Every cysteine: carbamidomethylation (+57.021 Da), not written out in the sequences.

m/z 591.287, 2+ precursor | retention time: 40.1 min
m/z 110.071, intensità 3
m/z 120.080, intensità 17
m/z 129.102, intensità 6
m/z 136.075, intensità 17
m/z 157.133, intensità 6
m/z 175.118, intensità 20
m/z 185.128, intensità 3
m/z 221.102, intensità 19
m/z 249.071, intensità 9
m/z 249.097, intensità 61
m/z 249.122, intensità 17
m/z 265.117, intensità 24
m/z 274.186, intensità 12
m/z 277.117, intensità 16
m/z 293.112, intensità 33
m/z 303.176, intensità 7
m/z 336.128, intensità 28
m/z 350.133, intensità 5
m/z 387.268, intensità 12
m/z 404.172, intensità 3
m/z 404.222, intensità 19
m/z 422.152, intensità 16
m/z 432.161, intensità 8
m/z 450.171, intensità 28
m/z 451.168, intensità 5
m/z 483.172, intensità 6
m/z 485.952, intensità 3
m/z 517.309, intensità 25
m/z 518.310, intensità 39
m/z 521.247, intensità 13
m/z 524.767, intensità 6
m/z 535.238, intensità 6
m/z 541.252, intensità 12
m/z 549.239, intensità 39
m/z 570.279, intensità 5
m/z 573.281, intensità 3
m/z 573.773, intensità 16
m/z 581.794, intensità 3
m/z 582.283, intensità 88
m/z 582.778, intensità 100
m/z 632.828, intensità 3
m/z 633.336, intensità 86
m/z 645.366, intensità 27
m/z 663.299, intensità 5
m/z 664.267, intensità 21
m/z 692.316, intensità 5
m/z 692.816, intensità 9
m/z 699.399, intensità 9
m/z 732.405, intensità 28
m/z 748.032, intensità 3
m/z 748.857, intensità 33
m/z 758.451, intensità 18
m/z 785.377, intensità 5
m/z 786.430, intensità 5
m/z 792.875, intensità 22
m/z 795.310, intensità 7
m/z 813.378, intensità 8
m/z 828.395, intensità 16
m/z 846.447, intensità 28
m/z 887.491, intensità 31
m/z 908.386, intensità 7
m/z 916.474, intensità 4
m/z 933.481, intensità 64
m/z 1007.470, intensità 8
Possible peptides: {"[Gln->pyro-Glu]-QHSNVDMLVR": "confident, 99%"}
PTMs: cyclisation to pyroglutamate on the N-terminus
Monoisotopic mass: 1180.5659 Da
Explained intensity: 59%
Protein: 4'-phosphopantetheine phosphatase (PANK4, Q9NVE7)
Location: 246-255
Protein's organism: Homo sapiens
Order not fixed by the main ion series: Q1-H2
Ion assignments: 582.78 p-NH3^2, 582.28 p-H2O^2, 633.34 y(5), 933.48 y(8), 249.10 b(2), 549.24 b(5), 518.31 y(4), 732.41 y(6), 336.13 b(3), 846.45 y(7), 450.17 b(4), 664.27 b(6), 175.12 y(1), 221.10 a(2), 521.25 a(5), 387.27 y(3), 274.19 y(2), 432.16 b(4)-H2O, 795.31 b(7), 908.39 b(8), 110.07 Imm-H

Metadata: Taxonomy: Homo sapiens. Fragmentation: HCD.